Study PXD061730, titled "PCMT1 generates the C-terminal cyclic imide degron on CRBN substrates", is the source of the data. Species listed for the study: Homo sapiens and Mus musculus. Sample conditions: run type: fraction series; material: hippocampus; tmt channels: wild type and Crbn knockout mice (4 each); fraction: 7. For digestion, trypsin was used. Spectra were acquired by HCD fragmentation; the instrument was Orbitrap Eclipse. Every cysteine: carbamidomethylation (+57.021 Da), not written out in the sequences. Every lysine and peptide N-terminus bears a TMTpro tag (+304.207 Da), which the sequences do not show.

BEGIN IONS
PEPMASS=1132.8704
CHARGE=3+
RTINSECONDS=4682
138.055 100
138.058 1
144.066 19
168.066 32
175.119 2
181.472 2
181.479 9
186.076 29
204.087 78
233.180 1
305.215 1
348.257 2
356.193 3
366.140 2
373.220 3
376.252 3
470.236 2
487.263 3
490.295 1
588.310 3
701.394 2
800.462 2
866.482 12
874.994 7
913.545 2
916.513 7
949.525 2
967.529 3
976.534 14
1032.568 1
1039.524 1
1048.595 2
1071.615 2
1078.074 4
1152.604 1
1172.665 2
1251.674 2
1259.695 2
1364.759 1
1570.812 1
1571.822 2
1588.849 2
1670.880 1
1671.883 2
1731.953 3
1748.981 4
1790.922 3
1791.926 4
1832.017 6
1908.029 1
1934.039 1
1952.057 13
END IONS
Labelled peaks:
ion	m/z
HexNAc fragment	138.055
HexNAc fragment	144.066
HexNAc-2H2O	168.066
y1	175.119
HexNAc-H2O	186.076
HexNAc	204.087
whole tag	305.215
a1	348.257
y3-NH3	356.193
HexHexNAc	366.140
y3	373.220
b1	376.252
y4-NH3	470.236
y4	487.263
b2	490.295
y5	588.310
y6	701.394
y7	800.462
Y0^2	874.994
y8	913.545
b7	949.525
Y1^2	976.534
b8	1048.595
y10	1071.615
Y2^2	1078.074
y11	1172.665
y12	1259.695
Y0	1748.981
Y1	1952.057
Potential peptides:
  ANSTGTLVITNPTR plus an N-glycan near 1648 Da; its composition is open (confidence 90%)
Observed mass: 3395.589 Da